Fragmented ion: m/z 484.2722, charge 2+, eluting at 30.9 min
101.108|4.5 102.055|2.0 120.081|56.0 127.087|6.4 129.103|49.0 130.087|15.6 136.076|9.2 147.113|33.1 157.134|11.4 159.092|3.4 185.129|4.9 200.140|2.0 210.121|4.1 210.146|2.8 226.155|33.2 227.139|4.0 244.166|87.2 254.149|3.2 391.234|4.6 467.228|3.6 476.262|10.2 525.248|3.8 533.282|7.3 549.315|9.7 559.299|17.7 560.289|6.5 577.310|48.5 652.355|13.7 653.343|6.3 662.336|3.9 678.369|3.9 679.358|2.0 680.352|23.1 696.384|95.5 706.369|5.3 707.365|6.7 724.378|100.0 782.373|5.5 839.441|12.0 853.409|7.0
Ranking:
* [+57.0215]-RVYTFPK (70%)
* other (30%)
Measured neutral mass: 966.530 Da
Annotation: y1 147.113 | y2 244.166 | y3 391.234 | b3 476.262 | b4 577.310 | b5 724.378 | y1-H2O 129.103 | y1-NH3 130.087 | y2-H2O 226.155 | y2-NH3 227.139 | b4-H2O 559.299 | b5-H2O 706.369 | a4 549.315 | a5 696.384 | immonium K 101.108 | immonium F 120.081 | immonium Y 136.076

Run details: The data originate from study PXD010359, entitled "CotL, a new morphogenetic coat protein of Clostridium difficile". The sample material stems from Clostridioides difficile 630. The study characterises CotL, a spore coat protein of Clostridioides difficile needed for assembly of the spore coat and exosporium. Shotgun proteomics of purified spores was used to identify spore proteins. Only one run, from strain 630 spores, is deposited here. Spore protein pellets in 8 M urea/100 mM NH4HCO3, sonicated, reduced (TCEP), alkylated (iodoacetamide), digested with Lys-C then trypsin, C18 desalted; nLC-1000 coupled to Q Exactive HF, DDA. Experimental condition: strain: 630; material: spores; extract: total spore proteins, urea 8 M. enzyme=trypsin. Spectra were recorded on Q Exactive HF using HCD fragmentation.